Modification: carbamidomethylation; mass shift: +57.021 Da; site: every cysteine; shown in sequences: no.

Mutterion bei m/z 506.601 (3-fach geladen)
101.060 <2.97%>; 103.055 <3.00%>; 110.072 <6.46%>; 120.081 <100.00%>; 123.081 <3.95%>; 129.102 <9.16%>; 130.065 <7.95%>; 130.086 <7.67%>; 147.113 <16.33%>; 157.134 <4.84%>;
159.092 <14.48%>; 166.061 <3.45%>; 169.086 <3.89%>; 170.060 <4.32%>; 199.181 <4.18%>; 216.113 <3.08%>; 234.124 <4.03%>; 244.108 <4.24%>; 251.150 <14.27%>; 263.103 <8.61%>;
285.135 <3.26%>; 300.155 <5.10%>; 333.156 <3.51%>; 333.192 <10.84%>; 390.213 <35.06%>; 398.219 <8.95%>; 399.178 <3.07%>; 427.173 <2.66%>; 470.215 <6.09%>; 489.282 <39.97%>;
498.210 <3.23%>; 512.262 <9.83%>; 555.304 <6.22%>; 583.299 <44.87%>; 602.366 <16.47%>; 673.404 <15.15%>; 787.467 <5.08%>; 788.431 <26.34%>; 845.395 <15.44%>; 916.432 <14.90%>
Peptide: IHFNAFDALVGWK
Probability: 99%
Chemical formula: C74H104N18O17 | Measured neutral mass: 1516.781 Da
Peak assignments:
120.081	imm. F
583.299	b5
489.282	y4
390.213	y3
788.431	y7
602.366	y5
147.113	y1
845.395	b7
673.404	y6
916.432	b8
159.092	imm. W
251.150	b2
333.192	y2
512.262	b4
129.102	y1-H2O
398.219	b3
263.103	internal FD
130.086	y1-NH3
110.072	imm. H
555.304	a5
470.215	internal HFNA
300.155	internal DAL
244.108	internal GW
333.156	internal FNA
285.135	internal HF
216.113	internal GW-CO
399.178	internal HFN

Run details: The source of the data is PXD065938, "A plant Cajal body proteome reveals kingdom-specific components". organism=Nicotiana benthamiana. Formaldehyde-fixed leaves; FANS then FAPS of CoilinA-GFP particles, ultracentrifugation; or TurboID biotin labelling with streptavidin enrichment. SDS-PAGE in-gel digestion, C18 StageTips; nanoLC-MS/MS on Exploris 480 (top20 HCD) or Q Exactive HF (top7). The protease here was trypsin. Multiply charged fragments may be listed at their singly charged m/z, since the data were charge-deconvoluted.